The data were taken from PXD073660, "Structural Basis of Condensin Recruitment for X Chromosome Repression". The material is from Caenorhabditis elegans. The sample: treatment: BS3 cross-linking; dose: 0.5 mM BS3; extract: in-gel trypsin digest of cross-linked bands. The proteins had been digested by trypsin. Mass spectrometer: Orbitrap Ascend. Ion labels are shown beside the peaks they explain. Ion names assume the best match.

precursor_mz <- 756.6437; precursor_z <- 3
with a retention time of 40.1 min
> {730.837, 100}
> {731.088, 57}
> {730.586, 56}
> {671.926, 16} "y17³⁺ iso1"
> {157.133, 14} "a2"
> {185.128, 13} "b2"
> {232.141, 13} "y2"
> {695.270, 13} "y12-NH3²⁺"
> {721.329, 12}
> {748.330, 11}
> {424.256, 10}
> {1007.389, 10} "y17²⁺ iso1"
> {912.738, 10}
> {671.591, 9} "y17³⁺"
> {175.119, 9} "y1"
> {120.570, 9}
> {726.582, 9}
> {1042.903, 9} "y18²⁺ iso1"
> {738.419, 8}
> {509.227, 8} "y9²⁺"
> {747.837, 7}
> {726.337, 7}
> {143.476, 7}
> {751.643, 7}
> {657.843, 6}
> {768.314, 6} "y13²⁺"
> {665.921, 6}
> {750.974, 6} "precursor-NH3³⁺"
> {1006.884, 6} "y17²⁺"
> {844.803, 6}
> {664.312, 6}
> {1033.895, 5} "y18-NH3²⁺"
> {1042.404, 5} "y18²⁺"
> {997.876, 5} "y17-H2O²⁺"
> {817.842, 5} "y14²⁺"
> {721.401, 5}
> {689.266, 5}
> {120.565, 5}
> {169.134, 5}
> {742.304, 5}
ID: LAAPVEVEEMEGDNNRNDGR with an iron(III) ion in place of three protons (+52.911 Da) (unlocalised)
Estimated confidence: 40%
Alternatives: none